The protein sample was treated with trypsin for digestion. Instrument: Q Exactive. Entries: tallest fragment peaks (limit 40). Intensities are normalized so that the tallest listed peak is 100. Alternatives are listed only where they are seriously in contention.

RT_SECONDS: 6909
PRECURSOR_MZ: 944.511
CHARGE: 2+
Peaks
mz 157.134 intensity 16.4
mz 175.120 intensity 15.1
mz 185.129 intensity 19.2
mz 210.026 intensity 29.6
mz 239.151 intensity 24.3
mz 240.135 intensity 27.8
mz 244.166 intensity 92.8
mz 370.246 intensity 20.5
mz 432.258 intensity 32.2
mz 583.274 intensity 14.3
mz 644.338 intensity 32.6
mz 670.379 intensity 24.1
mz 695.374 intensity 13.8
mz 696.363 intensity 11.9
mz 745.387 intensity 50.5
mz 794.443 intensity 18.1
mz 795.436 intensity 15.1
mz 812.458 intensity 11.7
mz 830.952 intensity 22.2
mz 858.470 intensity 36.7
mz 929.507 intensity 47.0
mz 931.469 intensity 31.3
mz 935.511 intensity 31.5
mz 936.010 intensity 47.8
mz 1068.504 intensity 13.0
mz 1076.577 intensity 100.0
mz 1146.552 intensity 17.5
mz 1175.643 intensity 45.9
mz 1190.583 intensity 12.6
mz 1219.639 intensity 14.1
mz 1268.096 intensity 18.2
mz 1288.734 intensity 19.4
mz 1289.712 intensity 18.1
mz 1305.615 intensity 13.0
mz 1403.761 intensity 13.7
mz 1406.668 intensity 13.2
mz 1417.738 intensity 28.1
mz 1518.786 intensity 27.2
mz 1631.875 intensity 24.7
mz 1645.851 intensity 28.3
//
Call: QKIDDLVFAITPDASVR
Match confidence: confident, 99%
Modifications: none
Theoretical neutral mass: 1887.0102 Da
Matched intensity: 64%
Backbone bonds with an ion: 12 of 16
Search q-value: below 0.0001
Order taken from the database: Q1-K2, P12-D13, A14-V16
Peak labels: internal-AI-CO = 157.134, y_1 = 175.120, internal-AI = 185.129, b_2-H2O = 239.151, b_2-NH3 = 240.135, b_3 = 370.246, y_4 = 432.258, b_5-NH3 = 583.274, y_6 = 644.338, b_6-H2O = 695.374, b_6-NH3 = 696.363, y_7 = 745.387, b_7-H2O = 794.443, b_7 = 812.458, y_8 = 858.470, y_9 = 929.507, prec-H2O++ = 935.511, prec-NH3++ = 936.010, y_10 = 1076.577, y_11 = 1175.643, y_12 = 1288.734, y_13 = 1403.761, y_14 = 1518.786, y_15 = 1631.875